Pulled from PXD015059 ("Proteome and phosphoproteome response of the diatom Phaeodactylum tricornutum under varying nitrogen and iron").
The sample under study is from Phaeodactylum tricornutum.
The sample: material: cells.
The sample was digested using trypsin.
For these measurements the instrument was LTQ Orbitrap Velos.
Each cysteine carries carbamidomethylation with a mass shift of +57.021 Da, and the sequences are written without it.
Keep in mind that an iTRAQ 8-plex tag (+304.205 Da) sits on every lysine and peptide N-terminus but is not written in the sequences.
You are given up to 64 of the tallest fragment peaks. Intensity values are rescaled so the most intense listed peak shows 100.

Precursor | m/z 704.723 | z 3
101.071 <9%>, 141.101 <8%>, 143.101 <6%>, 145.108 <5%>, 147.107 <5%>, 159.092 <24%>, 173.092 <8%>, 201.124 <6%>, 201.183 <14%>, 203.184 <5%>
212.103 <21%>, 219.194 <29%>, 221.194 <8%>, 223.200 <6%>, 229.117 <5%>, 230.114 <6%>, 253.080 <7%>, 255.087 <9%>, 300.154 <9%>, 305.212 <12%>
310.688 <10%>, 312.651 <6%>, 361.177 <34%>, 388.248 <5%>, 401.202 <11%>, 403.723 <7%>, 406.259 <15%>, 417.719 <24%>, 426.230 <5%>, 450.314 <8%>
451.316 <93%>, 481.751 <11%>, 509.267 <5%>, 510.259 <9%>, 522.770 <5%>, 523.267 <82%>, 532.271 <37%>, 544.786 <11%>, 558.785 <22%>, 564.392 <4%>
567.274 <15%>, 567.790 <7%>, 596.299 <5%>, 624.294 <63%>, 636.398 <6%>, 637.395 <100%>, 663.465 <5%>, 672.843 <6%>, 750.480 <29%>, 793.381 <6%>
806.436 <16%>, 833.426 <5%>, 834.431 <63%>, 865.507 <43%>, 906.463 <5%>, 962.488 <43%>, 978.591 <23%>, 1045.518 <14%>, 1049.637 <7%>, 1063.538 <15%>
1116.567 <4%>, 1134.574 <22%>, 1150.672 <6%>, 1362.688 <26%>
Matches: no confident match
Measured neutral mass: 2111.147 Da